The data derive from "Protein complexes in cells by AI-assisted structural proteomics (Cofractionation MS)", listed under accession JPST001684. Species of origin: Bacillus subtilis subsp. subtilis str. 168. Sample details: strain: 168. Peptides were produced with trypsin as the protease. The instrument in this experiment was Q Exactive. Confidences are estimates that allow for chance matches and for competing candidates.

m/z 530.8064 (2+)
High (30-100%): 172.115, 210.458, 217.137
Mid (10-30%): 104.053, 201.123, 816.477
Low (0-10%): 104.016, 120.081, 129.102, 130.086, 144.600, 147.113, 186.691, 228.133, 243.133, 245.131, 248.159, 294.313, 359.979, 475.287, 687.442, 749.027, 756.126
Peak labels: y1 +K = 147.113, y2 +T = 248.159, y4 +NL = 475.287, y6 +VL = 687.442, y7 +E = 816.477, b2 +MI = 245.131, y1-H2O = 129.102, y1-NH3 = 130.086, a2 = 217.137, int LN = 228.133, int IE = 243.133, Imm-M = 104.053
Leading candidate: MIEVLNLTK - 99%
Chemical formula: C47H85N11O14S; Mass error: -1.5 ppm; Explained intensity: 63%; Protein match: Uncharacterized ABC transporter ATP-binding protein YybJ (yybJ, P37494); Organism: Bacillus subtilis; Measured neutral mass: 1059.598 Da; Order not shown by the fragments: M1-I2, V4-L5, N6-L7